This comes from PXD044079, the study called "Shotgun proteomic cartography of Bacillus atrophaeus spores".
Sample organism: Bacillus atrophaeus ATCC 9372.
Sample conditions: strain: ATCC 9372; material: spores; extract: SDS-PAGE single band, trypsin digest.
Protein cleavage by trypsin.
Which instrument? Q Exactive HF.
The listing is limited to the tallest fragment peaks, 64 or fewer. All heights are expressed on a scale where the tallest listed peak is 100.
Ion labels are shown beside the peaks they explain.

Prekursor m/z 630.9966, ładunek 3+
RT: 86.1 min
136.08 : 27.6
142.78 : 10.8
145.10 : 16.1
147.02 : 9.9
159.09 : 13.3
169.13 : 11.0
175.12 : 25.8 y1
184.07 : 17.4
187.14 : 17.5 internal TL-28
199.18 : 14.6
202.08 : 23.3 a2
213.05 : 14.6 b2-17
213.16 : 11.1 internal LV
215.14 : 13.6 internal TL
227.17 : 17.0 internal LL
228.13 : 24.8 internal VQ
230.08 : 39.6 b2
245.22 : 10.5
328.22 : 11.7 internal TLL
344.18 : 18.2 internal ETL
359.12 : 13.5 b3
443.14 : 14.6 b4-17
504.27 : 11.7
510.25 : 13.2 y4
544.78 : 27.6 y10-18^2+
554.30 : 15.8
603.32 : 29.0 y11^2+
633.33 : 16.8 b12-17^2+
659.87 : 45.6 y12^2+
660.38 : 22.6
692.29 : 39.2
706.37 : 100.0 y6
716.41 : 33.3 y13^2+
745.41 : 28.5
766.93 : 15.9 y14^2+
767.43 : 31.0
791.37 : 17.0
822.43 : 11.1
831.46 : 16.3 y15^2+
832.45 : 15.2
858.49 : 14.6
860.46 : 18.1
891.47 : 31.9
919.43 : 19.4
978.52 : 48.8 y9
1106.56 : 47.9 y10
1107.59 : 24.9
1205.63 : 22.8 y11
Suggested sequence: NDETLLVQSGKPVGMFR [near certain, 99%]
Mods: none
Elemental formula: C82H135N23O26S
Mass error: +0.5 ppm
Explained intensity: 61%
Bond coverage: 10 of 16
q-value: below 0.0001
Protein match: Urocanate hydratase (hutU, A0ABM5M2R1)
Protein positions: 73-89
Measured neutral mass: 1889.968 Da